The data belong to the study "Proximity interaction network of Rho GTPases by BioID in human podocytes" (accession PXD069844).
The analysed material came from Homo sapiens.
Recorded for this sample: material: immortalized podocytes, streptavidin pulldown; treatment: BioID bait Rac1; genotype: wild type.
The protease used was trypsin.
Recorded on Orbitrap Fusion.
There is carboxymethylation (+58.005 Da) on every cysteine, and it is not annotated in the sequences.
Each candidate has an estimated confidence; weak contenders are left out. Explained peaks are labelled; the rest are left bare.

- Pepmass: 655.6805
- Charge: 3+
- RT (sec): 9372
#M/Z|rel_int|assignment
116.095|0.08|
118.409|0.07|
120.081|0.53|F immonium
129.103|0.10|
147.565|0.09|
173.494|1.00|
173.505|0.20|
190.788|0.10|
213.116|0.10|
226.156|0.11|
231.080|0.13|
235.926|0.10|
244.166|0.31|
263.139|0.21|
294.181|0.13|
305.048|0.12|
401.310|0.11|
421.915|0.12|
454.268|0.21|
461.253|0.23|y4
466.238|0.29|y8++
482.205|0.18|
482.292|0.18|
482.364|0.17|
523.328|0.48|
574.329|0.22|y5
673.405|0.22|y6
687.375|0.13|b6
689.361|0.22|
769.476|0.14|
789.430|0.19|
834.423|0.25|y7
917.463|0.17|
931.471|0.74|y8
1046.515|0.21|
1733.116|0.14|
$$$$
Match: AFVQQLFSLPCVISQAR 90%
Intensity explained: 33%
Bond coverage: 6 of 16
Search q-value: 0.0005
Protein's organism: Homo sapiens
Order not fixed by the main ion series: A1-L6, F7-L9, S14-R17